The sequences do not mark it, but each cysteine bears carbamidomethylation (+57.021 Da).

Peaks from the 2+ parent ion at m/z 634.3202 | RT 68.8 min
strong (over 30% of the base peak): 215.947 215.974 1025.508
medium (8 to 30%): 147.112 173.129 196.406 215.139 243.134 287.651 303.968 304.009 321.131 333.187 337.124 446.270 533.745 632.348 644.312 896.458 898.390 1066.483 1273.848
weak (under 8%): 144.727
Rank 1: IEETYWLTGR
Confidence in the match: almost certain, 99%
PTMs: none | Monoisotopic mass: 1266.6245 Da | Precursor error: +1.1 ppm | Share of listed intensity explained: 35% | Backbone bonds with an ion: 5 of 9 | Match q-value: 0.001 | Species: Danio rerio | Measured neutral mass: 1266.626 Da | Residues the ladder does not order: I1-E2, T4-Y5, T8-R10
Annotation: a2 at 215.139 | b2 at 243.134 | y3 at 333.187 | y4 at 446.270 | y5 at 632.348 | y7 at 896.458 | y8 at 1025.508

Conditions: Sample from Danio rerio. Sample details: material: photoreceptor outer segments (retina); genotype: bbs1 knockout; time: adult, 5 months; extract: sucrose gradient enriched outer segments. Digestion: trypsin. Instrument = Q Exactive HF; fragmentation = HCD.